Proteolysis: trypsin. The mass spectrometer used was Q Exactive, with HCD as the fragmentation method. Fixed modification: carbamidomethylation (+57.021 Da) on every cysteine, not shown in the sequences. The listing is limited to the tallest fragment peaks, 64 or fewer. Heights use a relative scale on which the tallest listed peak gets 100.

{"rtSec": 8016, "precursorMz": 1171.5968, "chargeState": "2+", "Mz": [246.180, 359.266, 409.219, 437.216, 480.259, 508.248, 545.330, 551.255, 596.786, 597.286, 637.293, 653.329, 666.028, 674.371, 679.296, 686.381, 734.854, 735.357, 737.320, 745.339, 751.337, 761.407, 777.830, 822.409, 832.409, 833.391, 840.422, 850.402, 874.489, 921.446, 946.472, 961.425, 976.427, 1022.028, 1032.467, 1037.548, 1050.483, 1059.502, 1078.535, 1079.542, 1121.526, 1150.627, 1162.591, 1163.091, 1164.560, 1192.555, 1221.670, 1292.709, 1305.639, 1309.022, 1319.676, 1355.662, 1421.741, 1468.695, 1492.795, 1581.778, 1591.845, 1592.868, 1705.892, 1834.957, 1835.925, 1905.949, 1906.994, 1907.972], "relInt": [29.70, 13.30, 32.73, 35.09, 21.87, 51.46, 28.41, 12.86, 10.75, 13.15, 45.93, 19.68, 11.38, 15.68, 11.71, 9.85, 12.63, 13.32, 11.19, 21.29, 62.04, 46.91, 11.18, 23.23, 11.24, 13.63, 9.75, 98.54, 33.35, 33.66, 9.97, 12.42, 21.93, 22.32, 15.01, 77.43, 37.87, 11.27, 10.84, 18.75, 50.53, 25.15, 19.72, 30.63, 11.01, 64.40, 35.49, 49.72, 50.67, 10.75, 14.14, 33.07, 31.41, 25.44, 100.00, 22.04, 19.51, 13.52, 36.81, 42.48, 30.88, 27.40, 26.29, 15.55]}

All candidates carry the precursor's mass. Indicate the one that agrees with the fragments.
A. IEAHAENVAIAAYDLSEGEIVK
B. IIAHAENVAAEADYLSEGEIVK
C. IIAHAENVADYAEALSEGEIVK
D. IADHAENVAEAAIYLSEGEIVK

The answer is D, IADHAENVAEAAIYLSEGEIVK.

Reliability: near certain, 99%
Assigned peaks:
m/z 246.180: y2+
m/z 359.266: y3+
m/z 409.219: a4+
m/z 437.216: b4+
m/z 480.259: a5+
m/z 508.248: b5+
m/z 545.330: y5+
m/z 596.786: b12++
m/z 597.286: b12++ 13C
m/z 637.293: b6+
m/z 653.329: b13++
m/z 674.371: y6+
m/z 734.854: b14++
m/z 735.357: b14++ 13C
m/z 751.337: b7+
m/z 761.407: y7+
m/z 822.409: a8+
m/z 832.409: b8-H2O+
m/z 833.391: b8-NH3+
m/z 850.402: b8+
m/z 874.489: y8+
m/z 921.446: b9+
m/z 1022.028: y19++
m/z 1032.467: b10-H2O+
m/z 1037.548: y9+
m/z 1050.483: b10+
m/z 1079.542: y20++
m/z 1121.526: b11+
m/z 1150.627: y10+
m/z 1162.591: parent-H2O++
m/z 1163.091: parent-NH3++
m/z 1164.560: a12+
m/z 1192.555: b12+
m/z 1221.670: y11+
m/z 1292.709: y12+
m/z 1305.639: b13+
m/z 1421.741: y13+
m/z 1468.695: b14+
m/z 1492.795: y14+
m/z 1581.778: b15+
m/z 1591.845: y15+
m/z 1705.892: y16+
m/z 1834.957: y17+
m/z 1905.949: y18+